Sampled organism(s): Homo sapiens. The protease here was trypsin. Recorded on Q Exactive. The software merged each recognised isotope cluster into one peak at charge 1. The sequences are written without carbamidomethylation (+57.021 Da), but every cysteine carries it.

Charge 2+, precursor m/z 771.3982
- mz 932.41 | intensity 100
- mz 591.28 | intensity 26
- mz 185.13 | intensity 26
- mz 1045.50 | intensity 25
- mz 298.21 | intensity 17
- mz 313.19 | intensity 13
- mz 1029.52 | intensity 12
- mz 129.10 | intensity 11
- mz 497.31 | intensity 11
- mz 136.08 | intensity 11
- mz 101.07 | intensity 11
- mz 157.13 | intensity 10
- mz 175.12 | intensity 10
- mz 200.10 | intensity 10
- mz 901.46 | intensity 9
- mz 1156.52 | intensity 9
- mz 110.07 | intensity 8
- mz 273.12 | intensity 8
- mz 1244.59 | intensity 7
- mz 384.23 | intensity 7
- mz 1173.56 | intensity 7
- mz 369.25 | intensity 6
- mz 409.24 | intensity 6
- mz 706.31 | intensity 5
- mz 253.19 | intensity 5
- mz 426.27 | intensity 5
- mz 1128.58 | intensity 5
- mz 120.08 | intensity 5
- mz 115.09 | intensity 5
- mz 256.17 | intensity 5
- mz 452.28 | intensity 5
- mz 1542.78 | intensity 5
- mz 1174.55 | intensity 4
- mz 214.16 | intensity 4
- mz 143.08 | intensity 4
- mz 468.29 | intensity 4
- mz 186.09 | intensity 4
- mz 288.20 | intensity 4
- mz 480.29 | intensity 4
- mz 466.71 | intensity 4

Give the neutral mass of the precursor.
First m/z − 1.00728, then × 2: 1540.782 Da.

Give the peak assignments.
175.12 is y(1); 591.28 is y(6); 706.31 is y(7); 932.41 is y(9); 466.71 is y(9) 2+; 1045.50 is y(10); 1173.56 is y(11); 1244.59 is y(12); 185.13 is b(2); 298.21 is b(3); 369.25 is b(4); 497.31 is b(5); 1156.52 is y(11)-NH3; 480.29 is b(5)-NH3; 157.13 is a(2); 186.09 is internal QG; 200.10 is internal AQ; 256.17 is internal ALA; 273.12 is internal GSQ; 313.19 is internal LAQ; 384.23 is internal ALAQ; 426.27 is internal LAQL; 101.07 is imm(Q)

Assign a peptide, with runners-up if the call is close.
LALAQLPEDGSQGSR, probability 0.99

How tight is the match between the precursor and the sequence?
Calc. m/z 771.3995, error -1.7 ppm.

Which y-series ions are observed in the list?
y1, y6, y7, y9, y10, y11 and y12.